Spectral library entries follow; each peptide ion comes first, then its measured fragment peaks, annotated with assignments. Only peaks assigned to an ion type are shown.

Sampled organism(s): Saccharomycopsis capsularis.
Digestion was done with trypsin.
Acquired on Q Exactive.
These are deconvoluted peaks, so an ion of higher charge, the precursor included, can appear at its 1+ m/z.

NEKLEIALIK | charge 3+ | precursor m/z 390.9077
101.107 49 immonium K
102.055 129 immonium E
129.102 999 y1-18
130.086 529 y1-17
147.112 869 y1
227.064 49 b2-17
242.186 228 y2-18
260.196 772 y2
298.211 111 int. IAL
373.280 334 y3
444.316 760 y4
557.396 65 y5
596.300 82 b5-18
597.287 104 b5-17
614.310 768 b5
699.396 48 a6
727.393 66 b6
P(correct): 99%

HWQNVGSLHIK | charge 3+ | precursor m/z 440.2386
110.071 999 immonium H
129.102 240 y1-18
130.086 125 y1-17
147.112 173 y1
159.091 86 immonium W
223.154 164 int. LH-28
251.150 230 int. LH
260.196 48 y2
296.150 185 a2
324.145 549 b2
338.182 68 int. SLH
395.203 311 int. GSLH
397.254 146 y3
434.192 262 b3-18
452.202 192 b3
566.243 558 b4
597.368 51 y5
636.380 68 y6-18
654.388 408 y6
P(correct): 99%

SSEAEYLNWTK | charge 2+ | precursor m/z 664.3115
102.055 865 immonium E
129.102 732 y1-18
130.086 331 y1-17
136.075 999 immonium Y
147.076 421 a2
147.112 600 y1
157.060 510 b2-18
159.091 168 immonium W
175.070 420 b2
248.159 297 y2
286.102 633 b3-18
304.113 174 b3
357.138 154 b4-18
391.196 173 int. YLN
434.241 260 y3
531.251 124 y4-17
548.280 458 y4
661.368 398 y5
824.427 352 y6
953.460 332 y7
1024.510 186 y8
P(correct): 99%

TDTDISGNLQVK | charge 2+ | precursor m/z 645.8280
101.071 120 immonium Q
129.102 478 y1-18
130.086 266 y1-17
147.112 350 y1
189.086 349 a2
199.070 175 b2-18
217.081 999 b2
229.153 534 y2-17
246.180 96 y2
259.101 130 int. SGN
357.212 109 y3-17
415.144 126 b4-18
433.155 260 b4
658.389 226 y6
745.415 720 y7
P(correct): 99%

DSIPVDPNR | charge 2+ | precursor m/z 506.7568
169.133 229 int. PV-28
175.072 34 a2
175.119 124 y1
183.149 144 int. IP-28
185.056 49 b2-18
197.128 74 int. PV
203.066 91 b2
211.144 125 int. IP
212.102 17 int. PN
298.140 72 b3-18
312.154 75 int. PVD
368.204 30 y3-18
369.186 41 y3-17
386.214 967 y3
501.240 124 y4
600.307 61 y5
697.361 999 y6
P(correct): 99%